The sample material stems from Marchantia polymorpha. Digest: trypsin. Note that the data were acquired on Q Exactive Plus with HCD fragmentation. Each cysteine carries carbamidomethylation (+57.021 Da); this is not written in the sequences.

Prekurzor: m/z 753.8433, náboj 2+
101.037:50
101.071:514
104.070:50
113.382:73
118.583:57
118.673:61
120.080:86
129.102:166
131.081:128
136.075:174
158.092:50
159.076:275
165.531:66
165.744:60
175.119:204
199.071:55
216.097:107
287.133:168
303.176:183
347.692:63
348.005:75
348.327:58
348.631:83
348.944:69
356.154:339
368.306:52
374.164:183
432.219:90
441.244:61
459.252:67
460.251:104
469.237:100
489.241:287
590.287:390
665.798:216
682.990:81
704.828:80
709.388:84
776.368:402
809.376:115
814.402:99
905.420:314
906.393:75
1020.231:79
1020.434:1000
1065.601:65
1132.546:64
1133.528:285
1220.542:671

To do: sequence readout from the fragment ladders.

Converting the precursor at m/z 753.8433 (2+) to neutral mass gives 1505.672 Da.

Start at 19.018 (water plus a proton) and follow the y series from the C-terminus:
y1 175.119: +156.101 = R
y2 303.176: +128.057 = Q
y3 432.219: +129.043 = E
y4 489.241: +57.022 = G
y5 590.287: +101.046 = T
y6 776.368: +186.081 = W
y7 905.420: +129.052 = E
y8 1020.434: +115.014 = D
y9 1133.528: +113.094 = L/I
y10 1220.542: +87.014 = S
Final y -> MH+: 286.14 = a gap that this step does not resolve

b series, N-terminal end first, starting from the mass of a proton (1.007):
b2 159.076: +158.069 = possibly A + S, or G + T
b3 287.133: +128.057 = Q
b4 374.164: +87.031 = S

Result: [158.069 Da]QSLDEWTGEQR, incomplete where a mass is shown. Each L may be isoleucine.

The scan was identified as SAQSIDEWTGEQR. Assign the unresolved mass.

158.069 = SA (calculated 158.069)
The whole peptide comes to 1505.675 Da, against 1505.672 measured.

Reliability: 0.99
Interpreted peaks:
y8 1020.43
y10 1220.54
immonium Q 101.07
y6 776.37
y5 590.29
b4-H2O 356.15
y7 905.42
y4 489.24
y9 1133.53
b2 159.08
y11-H2O^2 665.80
y1 175.12
b4 374.16
y2 303.18
b3 287.13
a2 131.08
internal-QS 216.10
b5-H2O 469.24
y3 432.22
y1-NH3 158.09